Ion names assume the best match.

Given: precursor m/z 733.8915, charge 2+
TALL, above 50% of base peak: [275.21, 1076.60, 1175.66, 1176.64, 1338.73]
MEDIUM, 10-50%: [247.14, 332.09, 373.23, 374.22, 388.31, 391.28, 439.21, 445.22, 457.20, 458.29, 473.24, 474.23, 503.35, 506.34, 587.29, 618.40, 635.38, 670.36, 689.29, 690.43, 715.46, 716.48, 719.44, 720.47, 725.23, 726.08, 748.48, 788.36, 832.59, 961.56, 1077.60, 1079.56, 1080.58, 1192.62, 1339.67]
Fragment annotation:
y2 +KK: 275.21
y3 +L: 388.31
y4 +D: 503.35
y5 +D: 618.40
y6 +T: 719.44
y7 +I: 832.59
y8 +E: 961.56
y9 +D: 1076.60
y10 +V: 1175.66
y11 +Y: 1338.73
b3 +KYV: 391.28
b4 +D: 506.34
b5 +E: 635.38
b6 +I: 748.48
b9 +TDD: 1079.56
b10 +L: 1192.62
b3-18: 373.23
b3-17: 374.22
parent-18^2: 725.23
y6+i: 720.47
y9+i: 1077.60
b9+i: 1080.58
y10+i: 1176.64
y11+i: 1339.67
Top hit: KYVDEITDDLKK - 0.99
Elemental formula: C65H107N15O23
Calculated mass: 1465.7664 Da
Precursor error: +1.4 ppm
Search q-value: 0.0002
Measured neutral mass: 1465.768 Da
Order not shown by the fragments: none

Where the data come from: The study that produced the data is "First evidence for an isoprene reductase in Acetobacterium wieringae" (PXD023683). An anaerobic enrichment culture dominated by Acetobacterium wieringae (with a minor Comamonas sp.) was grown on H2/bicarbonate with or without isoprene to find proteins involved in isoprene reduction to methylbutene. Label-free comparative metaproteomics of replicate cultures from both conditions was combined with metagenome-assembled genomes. Sample conditions: organism: enrichment culture (Acetobacterium wieringae and Comamonas sp.); material: cells; medium: H2/bicarbonate minimal medium; treatment: no isoprene; time: 10 days. The proteins had been digested by trypsin. Instrument: Orbitrap Fusion Lumos; fragmentation: HCD. Fragments were measured at unit resolution, so match them within 0.5 m/z.